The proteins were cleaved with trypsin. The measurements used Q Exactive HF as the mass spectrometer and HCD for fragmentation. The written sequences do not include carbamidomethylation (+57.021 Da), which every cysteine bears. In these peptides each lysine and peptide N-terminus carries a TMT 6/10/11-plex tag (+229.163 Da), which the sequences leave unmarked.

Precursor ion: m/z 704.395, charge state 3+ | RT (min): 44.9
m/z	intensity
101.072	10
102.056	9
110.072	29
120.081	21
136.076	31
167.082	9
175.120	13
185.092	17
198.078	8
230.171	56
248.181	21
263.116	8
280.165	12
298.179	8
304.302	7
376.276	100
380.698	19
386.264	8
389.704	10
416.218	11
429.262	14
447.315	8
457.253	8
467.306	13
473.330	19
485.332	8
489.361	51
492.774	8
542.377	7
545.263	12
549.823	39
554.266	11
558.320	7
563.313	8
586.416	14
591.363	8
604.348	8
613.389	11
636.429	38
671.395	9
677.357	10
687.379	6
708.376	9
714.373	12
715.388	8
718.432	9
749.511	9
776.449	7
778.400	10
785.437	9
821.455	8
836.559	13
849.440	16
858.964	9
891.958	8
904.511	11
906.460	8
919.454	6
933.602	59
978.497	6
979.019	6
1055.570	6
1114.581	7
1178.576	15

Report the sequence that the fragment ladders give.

Charge 3+ and m/z 704.395 put the neutral mass of the precursor at 2110.163 Da.

y-ion ladder, read starting at the C-terminus, from H2O plus a proton (19.018):
y1 376.276: +357.258 = K(+229.16)
y2 489.361: +113.085 = L/I
y3 636.429: +147.068 = F
y4 749.511: +113.082 = L/I
y5 836.559: +87.048 = S
y6 933.602: +97.043 = P
Beyond the last y ion, up to the whole peptide (MH+): 1177.57 = a stretch that the mass alone does not identify

Reading the b ions from the N-terminus, with a proton (1.007) as the start:
b? 563.313: +562.306 = a gap consistent with F + W, after taking off the terminal +229.16
b? 677.357: +114.044 = N
b? 778.400: +101.043 = T
b? 849.440: +71.040 = A
b? 906.460: +57.020 = G
b? 1178.576: +272.116 = a stretch that the mass alone does not identify

What the steps support is [562.306]NTAG[272.116]PSLFLK; they leave the rest open. L = Leu or Ile.

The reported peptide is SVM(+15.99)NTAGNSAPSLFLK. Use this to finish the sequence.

Gap 562.306 -> (+229.16)-SVM(+15.99) (562.299)
Gap 272.116 -> NSA (272.112)
Its calculated mass is 2110.150 Da, and the precursor gives 2110.163.

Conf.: 0.99
Fragment matches: 376.28 is y1; 489.36 is y2; 636.43 is y3; 749.51 is y4; 836.56 is y5; 933.60 is y6; 467.31 is y6(2+); 563.31 is b3; 677.36 is b4; 778.40 is b5; 849.44 is b6; 906.46 is b7; 1178.58 is b10; 785.44 is b6-CH4SO; 1114.58 is b10-CH4SO; 280.17 is internal-PSL-H2O; 298.18 is internal-PSL; 120.08 is F immonium; 230.17 is cleaved tag